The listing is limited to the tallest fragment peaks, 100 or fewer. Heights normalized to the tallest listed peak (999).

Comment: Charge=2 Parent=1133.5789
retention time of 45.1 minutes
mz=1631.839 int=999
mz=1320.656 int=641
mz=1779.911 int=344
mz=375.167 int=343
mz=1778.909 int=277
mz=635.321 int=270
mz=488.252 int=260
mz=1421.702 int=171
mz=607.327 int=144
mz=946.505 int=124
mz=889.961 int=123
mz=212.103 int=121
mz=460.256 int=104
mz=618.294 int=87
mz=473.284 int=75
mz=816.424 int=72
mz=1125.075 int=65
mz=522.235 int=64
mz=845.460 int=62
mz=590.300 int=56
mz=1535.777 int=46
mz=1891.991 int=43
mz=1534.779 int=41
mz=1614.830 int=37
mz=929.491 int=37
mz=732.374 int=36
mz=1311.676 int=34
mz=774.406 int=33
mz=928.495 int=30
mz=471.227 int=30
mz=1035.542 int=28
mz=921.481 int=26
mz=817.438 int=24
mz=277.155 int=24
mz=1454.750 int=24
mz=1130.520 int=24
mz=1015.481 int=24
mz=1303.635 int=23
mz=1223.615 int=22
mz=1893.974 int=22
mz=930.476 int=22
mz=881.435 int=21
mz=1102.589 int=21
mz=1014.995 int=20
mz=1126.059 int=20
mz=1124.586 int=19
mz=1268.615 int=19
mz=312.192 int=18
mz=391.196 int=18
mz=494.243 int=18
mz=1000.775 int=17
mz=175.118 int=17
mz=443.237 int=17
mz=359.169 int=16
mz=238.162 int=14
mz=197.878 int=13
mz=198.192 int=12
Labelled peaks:
* 175.12 = y1
* 212.10 = b2
* 277.16 = int. YI
* 312.19 = int. PLT
* 375.17 = b3
* 391.20 = int. NYI
* 460.26 = a4
* 471.23 = b4-NH3
* 473.28 = y4
* 488.25 = b4
* 607.33 = a5
* 618.29 = b5-NH3
* 635.32 = b5
* 732.37 = b6
* 774.41 = y7
* 816.42 = y15++
* 845.46 = b7
* 889.96 = y16++
* 921.48 = y8
* 928.50 = b8-H2O
* 946.51 = b8
* 1124.59 = p-H2O++
* 1125.08 = p-NH3++
* 1223.62 = y11
* 1303.64 = y12-NH3
* 1320.66 = y12
* 1421.70 = y13
* 1534.78 = y14
* 1535.78 = y14 iso1
* 1631.84 = y15
* 1778.91 = y16
* 1779.91 = y16 iso1
* 1891.99 = y17
Peptide candidates: {"PNYIFPLTPSTNFSVDNLAR": "99%"}
Mass error: +0.1 ppm
Backbone bonds with an ion: 12 of 19
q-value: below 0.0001
Source protein: Periplasmic oligopeptide-binding protein (oppA, A0A0D8FXN5)
Residues: 69-88
Species: Ferrimicrobium acidiphilum
Cleavage: one end was not made by the enzyme
Residues the ladder does not order: P1-N2, S10-N12, S14-D16, N17-A19

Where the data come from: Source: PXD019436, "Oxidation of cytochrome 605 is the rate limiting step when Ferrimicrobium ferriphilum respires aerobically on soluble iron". Organism of origin: Ferrimicrobium acidiphilum DSM 19497. Protein digestion was performed with trypsin. Fragment spectra were generated by HCD and measured on Orbitrap Fusion.